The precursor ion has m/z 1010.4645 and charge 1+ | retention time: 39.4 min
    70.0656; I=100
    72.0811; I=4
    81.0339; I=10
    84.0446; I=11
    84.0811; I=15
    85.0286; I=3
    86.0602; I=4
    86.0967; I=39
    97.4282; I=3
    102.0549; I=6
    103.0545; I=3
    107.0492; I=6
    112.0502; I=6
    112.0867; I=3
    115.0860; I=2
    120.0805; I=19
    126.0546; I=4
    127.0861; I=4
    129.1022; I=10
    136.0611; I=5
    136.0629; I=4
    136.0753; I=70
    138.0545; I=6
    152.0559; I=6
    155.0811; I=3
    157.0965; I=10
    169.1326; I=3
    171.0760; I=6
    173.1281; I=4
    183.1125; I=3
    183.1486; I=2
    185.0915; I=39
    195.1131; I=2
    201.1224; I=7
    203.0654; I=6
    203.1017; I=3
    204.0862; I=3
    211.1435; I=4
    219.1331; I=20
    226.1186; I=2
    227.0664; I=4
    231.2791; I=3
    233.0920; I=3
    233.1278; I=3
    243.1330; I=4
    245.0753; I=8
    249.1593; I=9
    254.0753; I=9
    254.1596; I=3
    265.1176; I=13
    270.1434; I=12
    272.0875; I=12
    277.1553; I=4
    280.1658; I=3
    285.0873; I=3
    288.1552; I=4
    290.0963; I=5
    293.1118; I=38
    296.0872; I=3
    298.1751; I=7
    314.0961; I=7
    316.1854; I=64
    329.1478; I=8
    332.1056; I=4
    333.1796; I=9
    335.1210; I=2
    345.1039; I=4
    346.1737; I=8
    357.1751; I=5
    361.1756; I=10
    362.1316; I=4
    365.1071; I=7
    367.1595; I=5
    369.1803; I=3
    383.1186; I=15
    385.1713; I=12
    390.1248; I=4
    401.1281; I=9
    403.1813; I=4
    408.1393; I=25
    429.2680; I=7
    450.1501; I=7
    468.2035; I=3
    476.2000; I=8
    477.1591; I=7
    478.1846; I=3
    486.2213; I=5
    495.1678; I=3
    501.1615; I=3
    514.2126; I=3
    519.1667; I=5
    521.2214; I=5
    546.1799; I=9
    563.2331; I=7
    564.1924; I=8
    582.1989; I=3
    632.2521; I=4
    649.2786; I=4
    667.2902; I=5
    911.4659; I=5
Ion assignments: 70.0656 immonium P; 136.0753 immonium Y; 316.1854 y3; 86.0967 immonium L/I; 185.0915 internal PS; 293.1118 b2; 408.1393 b3; 219.1331 y2; 265.1176 a2; 270.1434 internal SSL-18; 272.0875 internal DSS-18; 84.0446 immonium E-18; 157.0965 internal PS-28; 564.1924 b5-18; 245.0753 internal ED; 201.1224 y2-18; 298.1751 y3-18; 429.2680 y4; 477.1591 b4-18; 314.0961 internal EDS-18; 203.0654 internal DS; 102.0549 immonium E; 290.0963 internal DSS; 288.1552 internal SSL; 403.1813 internal DSSL; 211.1435 internal LP; 332.1056 internal EDS; 227.0664 internal ED-18; 582.1989 b5; 495.1678 b4; 183.1486 internal LP-28
Call: YEDSSLPSI, very high, 99%
Modified residues: none | Molecular formula: C44H67N9O18 | Theoretical neutral mass: 1009.4604 Da | Matched intensity: 60% | Backbone bonds with an ion: 6 of 8 | Taxon: Homo sapiens | Precursor neutral mass: 1009.457 Da | Order not shown by the fragments: Y1-E2, S8-I9

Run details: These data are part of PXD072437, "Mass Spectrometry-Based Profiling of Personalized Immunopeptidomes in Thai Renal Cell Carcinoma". Organism of origin: Homo sapiens. Recorded for this sample: material: kidney tumour tissue; clinical group: renal cell carcinoma; extract: HLA class I immunopeptides (W6/32 immunoprecipitation); fraction: 3. Data were acquired on peptides that had not been treated with a protease. Analysis was carried out on Q Exactive HF.